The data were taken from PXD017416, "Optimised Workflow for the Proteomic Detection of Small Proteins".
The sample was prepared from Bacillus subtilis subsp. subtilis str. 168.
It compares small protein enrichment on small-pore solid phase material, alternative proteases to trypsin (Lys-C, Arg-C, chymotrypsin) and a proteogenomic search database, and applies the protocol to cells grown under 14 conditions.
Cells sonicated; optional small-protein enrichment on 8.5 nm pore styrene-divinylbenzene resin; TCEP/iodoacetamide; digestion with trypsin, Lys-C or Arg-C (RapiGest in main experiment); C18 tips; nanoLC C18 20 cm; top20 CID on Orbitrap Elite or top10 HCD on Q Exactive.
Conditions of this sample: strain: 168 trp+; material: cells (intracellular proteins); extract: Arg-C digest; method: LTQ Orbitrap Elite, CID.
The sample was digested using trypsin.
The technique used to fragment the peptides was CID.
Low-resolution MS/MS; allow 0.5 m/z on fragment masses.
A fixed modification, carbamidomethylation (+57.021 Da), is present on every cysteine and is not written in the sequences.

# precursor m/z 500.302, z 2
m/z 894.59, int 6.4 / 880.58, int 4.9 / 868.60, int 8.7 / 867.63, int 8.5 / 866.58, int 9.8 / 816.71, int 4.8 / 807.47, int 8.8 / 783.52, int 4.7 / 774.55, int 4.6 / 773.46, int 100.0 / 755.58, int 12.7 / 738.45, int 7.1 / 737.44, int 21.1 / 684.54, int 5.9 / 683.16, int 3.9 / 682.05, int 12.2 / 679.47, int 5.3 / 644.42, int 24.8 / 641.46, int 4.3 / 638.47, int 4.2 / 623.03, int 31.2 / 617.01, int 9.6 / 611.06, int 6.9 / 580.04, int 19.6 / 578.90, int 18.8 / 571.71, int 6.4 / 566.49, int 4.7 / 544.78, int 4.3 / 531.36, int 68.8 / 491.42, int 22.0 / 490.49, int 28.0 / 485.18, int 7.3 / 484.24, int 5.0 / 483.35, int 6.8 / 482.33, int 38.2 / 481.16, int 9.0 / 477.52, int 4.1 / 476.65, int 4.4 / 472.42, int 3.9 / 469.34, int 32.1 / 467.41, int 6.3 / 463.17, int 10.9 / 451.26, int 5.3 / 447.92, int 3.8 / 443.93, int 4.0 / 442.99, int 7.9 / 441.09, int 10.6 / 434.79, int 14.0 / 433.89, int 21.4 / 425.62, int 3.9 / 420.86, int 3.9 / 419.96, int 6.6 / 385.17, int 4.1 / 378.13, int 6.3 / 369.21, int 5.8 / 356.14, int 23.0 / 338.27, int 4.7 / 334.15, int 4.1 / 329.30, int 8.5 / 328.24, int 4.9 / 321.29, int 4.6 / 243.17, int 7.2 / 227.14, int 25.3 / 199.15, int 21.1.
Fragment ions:
ion	m/z
a2	199.15
b2	227.14
y3	321.29
a3	328.24
b3-H2O	338.27
b3	356.14
b4-H2O	451.26
b4	469.34
y5	531.36
b5	566.49
y6	644.42
b6	679.47
y7	773.46
y7 isotope	774.55
b7	807.47
a8	866.58
y8-H2O	868.60
b8	894.59
Best match: IIELPIKSS, probable, 90%
Modified residues: none
Monoisotopic mass: 998.6012 Da
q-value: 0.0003
Peptide ends: one end was not made by the enzyme
Order taken from the database: none